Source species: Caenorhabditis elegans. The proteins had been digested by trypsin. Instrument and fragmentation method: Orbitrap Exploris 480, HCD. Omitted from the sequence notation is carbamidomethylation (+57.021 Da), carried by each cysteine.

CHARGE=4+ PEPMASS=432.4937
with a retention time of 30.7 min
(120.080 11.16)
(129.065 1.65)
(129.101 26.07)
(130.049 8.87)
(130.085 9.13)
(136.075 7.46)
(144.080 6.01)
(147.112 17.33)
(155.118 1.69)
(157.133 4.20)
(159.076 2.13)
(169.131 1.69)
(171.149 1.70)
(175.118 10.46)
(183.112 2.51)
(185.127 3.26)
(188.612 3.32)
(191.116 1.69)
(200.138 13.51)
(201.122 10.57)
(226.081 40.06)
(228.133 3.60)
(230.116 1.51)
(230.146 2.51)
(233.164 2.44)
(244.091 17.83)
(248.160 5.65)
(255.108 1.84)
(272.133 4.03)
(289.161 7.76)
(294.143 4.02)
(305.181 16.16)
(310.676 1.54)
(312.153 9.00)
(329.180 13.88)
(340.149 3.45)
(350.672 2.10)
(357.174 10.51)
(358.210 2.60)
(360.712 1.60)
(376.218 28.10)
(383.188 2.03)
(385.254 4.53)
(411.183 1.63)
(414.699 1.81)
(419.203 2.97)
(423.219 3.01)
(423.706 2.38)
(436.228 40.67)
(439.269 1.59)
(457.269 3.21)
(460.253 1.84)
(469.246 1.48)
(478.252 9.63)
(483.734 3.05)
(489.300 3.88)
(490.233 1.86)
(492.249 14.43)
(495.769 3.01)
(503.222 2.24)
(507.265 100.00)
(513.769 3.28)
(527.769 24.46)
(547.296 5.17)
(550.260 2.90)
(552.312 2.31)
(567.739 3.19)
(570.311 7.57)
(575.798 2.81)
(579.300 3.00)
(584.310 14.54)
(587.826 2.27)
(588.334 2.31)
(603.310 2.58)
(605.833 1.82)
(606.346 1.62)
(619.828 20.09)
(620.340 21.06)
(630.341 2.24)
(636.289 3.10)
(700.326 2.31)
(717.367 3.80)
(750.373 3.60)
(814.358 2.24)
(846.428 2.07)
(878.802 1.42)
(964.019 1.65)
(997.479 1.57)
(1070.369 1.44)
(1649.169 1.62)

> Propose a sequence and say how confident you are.
KIQSLM(ox)EHALAIAGTK (very high)

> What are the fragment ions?
- y1-H2O+, 129.10
- y1-NH3+, 130.09
- y1+, 147.11
- y4++, 188.61
- y2-H2O+, 230.15
- y2+, 248.16
- y3+, 305.18
- internal IQS, 329.18
- y4-H2O+, 358.21
- y4+, 376.22
- b8-NH3++, 483.73
- y5+, 489.30
- b8++, 492.25
- b9++, 527.77
- b10-NH3++, 575.80
- y11++, 579.30
- b10++, 584.31
- b11++, 619.83
- b7+, 846.43

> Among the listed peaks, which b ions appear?
b7, b8, b9, b10 and b11.

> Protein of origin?
Vitellogenin-1 (vit-1, P55155), residues 386 to 401 (shared; other genes: 1).

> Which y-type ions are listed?
y1, y2, y3, y4, y5 and y11.